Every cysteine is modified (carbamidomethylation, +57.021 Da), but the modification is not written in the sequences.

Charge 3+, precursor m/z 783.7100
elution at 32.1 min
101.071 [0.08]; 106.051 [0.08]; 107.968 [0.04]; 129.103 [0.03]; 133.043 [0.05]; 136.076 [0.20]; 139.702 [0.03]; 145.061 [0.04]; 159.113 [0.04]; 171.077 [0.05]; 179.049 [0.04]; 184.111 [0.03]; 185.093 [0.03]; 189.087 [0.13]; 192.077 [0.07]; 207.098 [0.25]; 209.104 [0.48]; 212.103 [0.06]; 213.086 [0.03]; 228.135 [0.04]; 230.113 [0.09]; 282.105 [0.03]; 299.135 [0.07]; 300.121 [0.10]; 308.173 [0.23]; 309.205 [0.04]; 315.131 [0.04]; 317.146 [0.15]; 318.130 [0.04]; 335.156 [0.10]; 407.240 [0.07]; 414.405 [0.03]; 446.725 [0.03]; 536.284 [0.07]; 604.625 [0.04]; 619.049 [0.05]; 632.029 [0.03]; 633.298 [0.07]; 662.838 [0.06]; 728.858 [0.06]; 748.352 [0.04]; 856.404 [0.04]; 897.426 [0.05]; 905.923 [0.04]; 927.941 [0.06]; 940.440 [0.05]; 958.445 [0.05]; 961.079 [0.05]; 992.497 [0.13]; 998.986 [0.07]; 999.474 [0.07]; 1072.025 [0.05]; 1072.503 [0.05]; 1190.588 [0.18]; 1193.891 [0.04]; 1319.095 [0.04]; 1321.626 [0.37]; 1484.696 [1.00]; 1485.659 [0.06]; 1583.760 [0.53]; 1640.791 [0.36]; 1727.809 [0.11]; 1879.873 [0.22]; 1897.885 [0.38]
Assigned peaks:
106.051 → y1
207.098 → y2
335.156 → y3
209.104 → b2
308.173 → b3
407.240 → b4
536.284 → b5
992.497 → b9
1190.588 → b11
1321.626 → b12
1484.696 → b13
1583.760 → b14
1640.791 → b15
1727.809 → b16
958.445 → b18^2+
1072.025 → b20^2+
189.087 → y2-H2O
317.146 → y3-H2O
318.130 → y3-NH3
748.352 → y8-H2O
1072.503 → b10-NH3
905.923 → b17-H2O^2+
1897.885 → b18-H2O
998.986 → b19-H2O^2+
999.474 → b19-NH3^2+
145.061 → internal GS
212.103 → internal QT-H2O
228.135 → internal VQ
230.113 → internal QT
101.071 → Q immonium
136.076 → Y immonium
Match: AHVVEGNREPTMYVGSTSVQTS
Match probability: 99%
Modified residues: none | Calculated monoisotopic mass: 2348.1067 Da | Precursor mass error: +0.6 ppm | Species: Homo sapiens

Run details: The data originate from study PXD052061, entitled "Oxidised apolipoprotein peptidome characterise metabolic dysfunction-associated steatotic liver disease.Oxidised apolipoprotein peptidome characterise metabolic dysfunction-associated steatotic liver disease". Sample organism: Homo sapiens. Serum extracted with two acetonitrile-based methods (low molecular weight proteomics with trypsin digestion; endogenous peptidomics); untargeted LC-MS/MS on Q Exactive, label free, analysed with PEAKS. Sample conditions: material: serum. Note that the peptides were measured with no protease digestion. Spectrometer: Q Exactive.